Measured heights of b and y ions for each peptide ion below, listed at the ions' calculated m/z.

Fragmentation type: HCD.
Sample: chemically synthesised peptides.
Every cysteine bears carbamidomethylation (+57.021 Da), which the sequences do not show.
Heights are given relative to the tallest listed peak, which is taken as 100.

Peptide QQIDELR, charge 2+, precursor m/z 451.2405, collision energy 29
1) x=175.12 y=20.0 y1
2) x=257.12 y=6.0 b2
3) x=288.20 y=44.0 y2
4) x=323.18 y=4.0 y5^2
5) x=417.25 y=36.0 y3
6) x=532.27 y=100.0 y4
7) x=645.36 y=91.0 y5
8) x=727.36 y=1.0 b6
9) x=773.42 y=8.0 y6

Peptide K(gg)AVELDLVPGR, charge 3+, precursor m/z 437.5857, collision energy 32
1) x=165.10 y=12.0 y3^2
2) x=175.12 y=14.0 y1
3) x=232.14 y=6.0 y2
4) x=314.18 y=4.0 b2
5) x=329.19 y=100.0 y3
6) x=413.25 y=21.0 b3
7) x=428.26 y=17.0 y4
8) x=540.31 y=1.0 b9^2
9) x=541.35 y=11.0 y5
10) x=542.29 y=11.0 b4
11) x=655.38 y=7.0 b5
12) x=656.37 y=9.0 y6
13) x=769.46 y=1.0 y7
14) x=770.40 y=26.0 b6
15) x=883.49 y=15.0 b7

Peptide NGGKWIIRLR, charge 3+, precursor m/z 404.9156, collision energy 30
1) x=175.12 y=8.0 y1
2) x=222.66 y=2.0 y3^2
3) x=279.20 y=5.0 y4^2
4) x=288.20 y=2.0 y2
5) x=335.74 y=14.0 y5^2
6) x=357.19 y=3.0 b4
7) x=428.78 y=100.0 y6^2
8) x=492.83 y=4.0 y7^2
9) x=521.34 y=29.0 y8^2
10) x=549.85 y=57.0 y9^2

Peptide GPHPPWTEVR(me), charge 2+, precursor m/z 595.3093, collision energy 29
1) x=155.08 y=1.0 b2
2) x=189.13 y=4.0 y1
3) x=288.20 y=11.0 y2
4) x=292.14 y=42.0 b3
5) x=389.19 y=3.0 b4
6) x=401.22 y=4.0 y6^2
7) x=449.74 y=51.0 y7^2
8) x=518.27 y=32.0 y8^2
9) x=704.37 y=1.0 y5
10) x=801.43 y=20.0 y6
11) x=898.48 y=100.0 y7
12) x=902.42 y=4.0 b8
13) x=1035.54 y=7.0 y8

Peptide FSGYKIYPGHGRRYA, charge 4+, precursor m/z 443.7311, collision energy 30
1) x=208.12 y=2.0 y5^3
2) x=235.11 y=7.0 b2
3) x=292.13 y=1.0 b3
4) x=305.16 y=3.0 y8^3
5) x=380.20 y=2.0 y6^2
6) x=408.71 y=6.0 y7^2
7) x=409.22 y=3.0 y3
8) x=439.91 y=14.0 y11^3
9) x=455.19 y=1.0 b4
10) x=457.24 y=70.0 y8^2
11) x=494.27 y=7.0 y12^3
12) x=507.27 y=2.0 b13^3
13) x=513.27 y=19.0 y13^3
14) x=538.77 y=62.0 y9^2
15) x=542.28 y=100.0 y14^3
16) x=583.29 y=2.0 b5
17) x=595.31 y=84.0 y10^2
18) x=659.36 y=42.0 y11^2
19) x=696.37 y=5.0 b6
20) x=740.89 y=5.0 y12^2
21) x=769.40 y=2.0 y13^2
22) x=913.48 y=1.0 y8

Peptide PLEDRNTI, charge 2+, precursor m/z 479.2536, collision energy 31
1) x=132.10 y=3.0 y1
2) x=211.14 y=16.0 b2
3) x=233.15 y=1.0 y2
4) x=340.19 y=3.0 b3
5) x=363.18 y=3.0 b6^2
6) x=413.71 y=5.0 b7^2
7) x=503.29 y=10.0 y4
8) x=618.32 y=22.0 y5
9) x=725.36 y=3.0 b6
10) x=747.36 y=100.0 y6
11) x=826.41 y=2.0 b7
12) x=860.45 y=80.0 y7